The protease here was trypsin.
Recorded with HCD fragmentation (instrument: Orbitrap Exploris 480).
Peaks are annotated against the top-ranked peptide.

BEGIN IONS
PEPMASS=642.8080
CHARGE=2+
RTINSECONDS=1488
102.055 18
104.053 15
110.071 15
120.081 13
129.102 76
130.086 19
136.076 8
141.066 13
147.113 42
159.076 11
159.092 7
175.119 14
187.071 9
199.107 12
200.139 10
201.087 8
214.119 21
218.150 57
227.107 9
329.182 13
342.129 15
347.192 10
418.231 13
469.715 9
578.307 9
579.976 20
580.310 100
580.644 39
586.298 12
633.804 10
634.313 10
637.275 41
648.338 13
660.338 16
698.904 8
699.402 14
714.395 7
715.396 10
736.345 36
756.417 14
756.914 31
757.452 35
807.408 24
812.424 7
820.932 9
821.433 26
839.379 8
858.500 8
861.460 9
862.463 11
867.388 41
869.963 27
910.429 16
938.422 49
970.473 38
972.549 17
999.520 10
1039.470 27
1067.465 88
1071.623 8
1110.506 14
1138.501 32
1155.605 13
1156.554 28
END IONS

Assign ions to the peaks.
147.113 = y1 +K, 218.150 = y2 +A, 347.192 = y3 +E, 418.231 = y4 +A, 648.338 = y6 +VM, 637.275 = b5, 736.345 = b6 +V, 867.388 = b7 +M, 938.422 = b8 +A, 469.715 = b8²⁺, 1067.465 = b9 +E, 1138.501 = b10 +A, 129.102 = y1-H2O, 130.086 = y1-NH3, 200.139 = y2-H2O, 329.182 = y3-H2O, 910.429 = a8, 1039.470 = a9, 1110.506 = a10, 633.804 = p-H2O²⁺, 102.055 = imm(E), 104.053 = imm(M), 120.081 = imm(F)

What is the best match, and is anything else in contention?
- SRFMDVMAEAK 99%
Another precursor seems to contribute: KWYFGAGGSVGR (2+), giving 175.119 = y1, 660.338 = y8, 807.408 = y9, 970.473 = y10, 1156.554 = y11